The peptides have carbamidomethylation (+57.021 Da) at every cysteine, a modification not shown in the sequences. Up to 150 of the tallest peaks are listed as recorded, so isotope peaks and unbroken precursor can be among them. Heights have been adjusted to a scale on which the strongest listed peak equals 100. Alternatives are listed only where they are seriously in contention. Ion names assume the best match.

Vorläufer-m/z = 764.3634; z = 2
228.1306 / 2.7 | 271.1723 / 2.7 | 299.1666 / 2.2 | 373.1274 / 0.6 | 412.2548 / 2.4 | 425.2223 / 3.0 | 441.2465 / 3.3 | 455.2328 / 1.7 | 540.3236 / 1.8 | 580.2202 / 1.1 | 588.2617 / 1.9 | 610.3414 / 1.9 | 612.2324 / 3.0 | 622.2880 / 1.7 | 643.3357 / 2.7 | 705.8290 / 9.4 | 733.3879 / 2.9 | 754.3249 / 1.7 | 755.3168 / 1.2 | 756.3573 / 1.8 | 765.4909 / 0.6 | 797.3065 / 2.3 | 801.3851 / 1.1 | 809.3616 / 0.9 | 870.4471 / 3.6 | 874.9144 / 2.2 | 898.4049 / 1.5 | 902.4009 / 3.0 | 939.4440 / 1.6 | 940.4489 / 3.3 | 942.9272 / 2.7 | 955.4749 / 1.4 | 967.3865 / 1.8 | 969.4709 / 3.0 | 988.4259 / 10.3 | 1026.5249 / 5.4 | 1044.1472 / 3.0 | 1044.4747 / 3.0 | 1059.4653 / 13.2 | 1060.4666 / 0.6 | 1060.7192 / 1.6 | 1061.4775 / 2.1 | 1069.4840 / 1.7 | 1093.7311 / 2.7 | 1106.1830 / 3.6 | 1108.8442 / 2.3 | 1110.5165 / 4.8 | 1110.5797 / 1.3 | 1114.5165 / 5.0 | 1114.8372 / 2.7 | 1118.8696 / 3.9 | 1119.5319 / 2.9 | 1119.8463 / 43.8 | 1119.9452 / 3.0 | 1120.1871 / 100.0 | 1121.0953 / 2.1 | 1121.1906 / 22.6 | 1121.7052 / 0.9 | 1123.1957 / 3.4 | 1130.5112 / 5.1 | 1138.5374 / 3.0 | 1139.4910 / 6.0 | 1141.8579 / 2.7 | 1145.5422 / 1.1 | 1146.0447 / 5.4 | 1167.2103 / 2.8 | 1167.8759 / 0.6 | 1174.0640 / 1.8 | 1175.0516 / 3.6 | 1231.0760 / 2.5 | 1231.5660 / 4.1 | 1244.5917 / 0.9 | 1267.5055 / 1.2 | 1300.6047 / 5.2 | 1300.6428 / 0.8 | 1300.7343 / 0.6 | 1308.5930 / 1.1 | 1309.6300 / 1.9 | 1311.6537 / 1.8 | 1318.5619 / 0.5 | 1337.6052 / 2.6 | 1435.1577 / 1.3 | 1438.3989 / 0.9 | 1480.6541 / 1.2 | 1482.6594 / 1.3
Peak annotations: y6 (754.3249) | y8 +SF (988.4259) | y9 +A (1059.4653) | y10 +A (1130.5112) | y11(2+) +L (622.2880) | y12 +G (1300.6047) | b2 +VQ (228.1306) | b6 (540.3236) | y13-H2O(2+) (705.8290) | y9 iso1 (1060.4666)
Suggested sequence: VQGLAASFDFDTEK
Match confidence: 0.90
Modified residues: none
Chemical formula: C68H102N16O24
Theoretical neutral mass: 1526.7253 Da
Error: -8.5 ppm
Share of listed intensity explained: 13%
Source protein: Uncharacterized protein (SAMN05444388_11161, A0A1M5TBR5)
Position in protein: 233-246
Taxon: Flavobacterium johnsoniae
Observed mass: 1526.712 Da
Residues whose order the peaks leave open: V1-Q2, S7-F8, D9-K14

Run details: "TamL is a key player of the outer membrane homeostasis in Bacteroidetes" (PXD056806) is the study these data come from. The sample material stems from Flavobacterium johnsoniae. Sample details: medium: CYE medium. Peptides were generated by digestion with trypsin. Instrument of acquisition: timsTOF Pro.